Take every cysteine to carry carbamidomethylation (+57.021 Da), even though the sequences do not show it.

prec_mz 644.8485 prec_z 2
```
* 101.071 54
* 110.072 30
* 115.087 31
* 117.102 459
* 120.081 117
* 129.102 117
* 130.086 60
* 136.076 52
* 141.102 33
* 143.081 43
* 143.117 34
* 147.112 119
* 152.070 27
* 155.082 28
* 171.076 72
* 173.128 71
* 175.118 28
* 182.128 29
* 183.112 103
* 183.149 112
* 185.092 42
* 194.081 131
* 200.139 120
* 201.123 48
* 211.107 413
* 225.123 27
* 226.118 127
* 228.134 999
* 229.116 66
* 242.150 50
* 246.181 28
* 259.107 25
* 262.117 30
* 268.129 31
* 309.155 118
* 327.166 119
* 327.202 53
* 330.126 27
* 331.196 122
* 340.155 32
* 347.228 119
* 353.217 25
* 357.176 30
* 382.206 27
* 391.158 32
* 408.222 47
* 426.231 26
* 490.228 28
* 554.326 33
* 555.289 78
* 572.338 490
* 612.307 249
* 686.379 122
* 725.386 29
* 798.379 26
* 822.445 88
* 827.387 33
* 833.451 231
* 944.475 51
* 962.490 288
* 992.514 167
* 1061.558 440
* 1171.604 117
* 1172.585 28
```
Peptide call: VQVEFNPQTVK (99%)
PTMs: none
Molecular formula: C58H93N15O18
Share of listed intensity explained: 69%
Cleavages seen: 8 of 10
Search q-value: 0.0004
Residues the ladder does not order: V1-Q2, P7-Q8
Peak labels: y1 = 147.112, y2 = 246.181, y3 = 347.228, y5 = 572.338, y6 = 686.379, y7 = 833.451, y8 = 962.490, y9 = 1061.558, b2 = 228.134, b3 = 327.202, y1-H2O = 129.102, y1-NH3 = 130.086, y5-H2O = 554.326, y7-H2O++ = 408.222, y8-H2O = 944.475, y10-H2O = 1171.604, y10-NH3 = 1172.585, b2-NH3 = 211.107, a2 = 200.139, internal-TV-CO = 173.128, internal-TV-H2O = 183.112, internal-TV = 201.123, internal-PQ = 226.118, internal-VE = 229.116, internal-FN = 262.117, internal-PQT-H2O = 309.155, internal-PQT = 327.166, internal-QVE = 357.176, internal-EFN = 391.158, internal-PQTV = 426.231, internal-VEFN = 490.228, Q immonium = 101.071, F immonium = 120.081

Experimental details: For digestion, trypsin was used. The mass spectrometer used for acquisition was Q Exactive. Multiply charged fragments may be listed at their singly charged m/z, since the data were charge-deconvoluted.